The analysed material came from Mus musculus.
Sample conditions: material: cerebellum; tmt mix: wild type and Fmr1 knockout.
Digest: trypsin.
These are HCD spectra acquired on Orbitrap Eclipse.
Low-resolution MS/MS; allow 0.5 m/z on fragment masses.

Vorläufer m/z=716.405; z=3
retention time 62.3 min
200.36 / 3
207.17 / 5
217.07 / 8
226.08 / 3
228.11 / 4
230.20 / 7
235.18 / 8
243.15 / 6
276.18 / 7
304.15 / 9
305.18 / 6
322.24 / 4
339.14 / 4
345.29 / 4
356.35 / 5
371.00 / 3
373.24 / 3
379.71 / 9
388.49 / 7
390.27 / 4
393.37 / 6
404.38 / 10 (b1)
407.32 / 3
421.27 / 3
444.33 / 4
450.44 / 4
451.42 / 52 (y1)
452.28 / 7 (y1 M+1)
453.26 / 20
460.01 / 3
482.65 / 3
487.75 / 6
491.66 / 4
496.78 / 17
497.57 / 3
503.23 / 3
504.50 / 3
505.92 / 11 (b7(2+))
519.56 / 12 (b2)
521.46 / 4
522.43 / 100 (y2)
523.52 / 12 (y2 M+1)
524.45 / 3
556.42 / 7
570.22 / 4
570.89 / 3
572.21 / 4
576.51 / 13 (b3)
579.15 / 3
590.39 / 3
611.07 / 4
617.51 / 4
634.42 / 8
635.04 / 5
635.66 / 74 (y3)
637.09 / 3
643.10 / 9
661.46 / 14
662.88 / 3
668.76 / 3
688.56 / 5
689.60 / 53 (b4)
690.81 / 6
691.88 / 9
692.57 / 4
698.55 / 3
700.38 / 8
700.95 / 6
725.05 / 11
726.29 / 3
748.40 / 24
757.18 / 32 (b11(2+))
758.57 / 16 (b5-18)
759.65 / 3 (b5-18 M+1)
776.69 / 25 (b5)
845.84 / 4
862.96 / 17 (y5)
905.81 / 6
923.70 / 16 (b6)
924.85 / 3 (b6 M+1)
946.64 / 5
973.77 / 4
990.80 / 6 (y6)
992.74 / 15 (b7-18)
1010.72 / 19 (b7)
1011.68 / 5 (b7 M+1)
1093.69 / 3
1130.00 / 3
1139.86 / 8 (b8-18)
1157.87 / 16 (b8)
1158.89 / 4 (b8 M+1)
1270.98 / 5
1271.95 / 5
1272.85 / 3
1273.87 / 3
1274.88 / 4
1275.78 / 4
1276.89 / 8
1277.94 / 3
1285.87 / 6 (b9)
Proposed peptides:
#1 [+304.2071]-VDGISM[+15.9949]SFQNLLAK[+304.2071] (very high)
Elemental formula: C83[13C]14H161N19[15N]4O28S; Backbone bonds with an ion: 12 of 13; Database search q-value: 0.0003; Species: Mus musculus; Order not fixed by the main ion series: N10-L11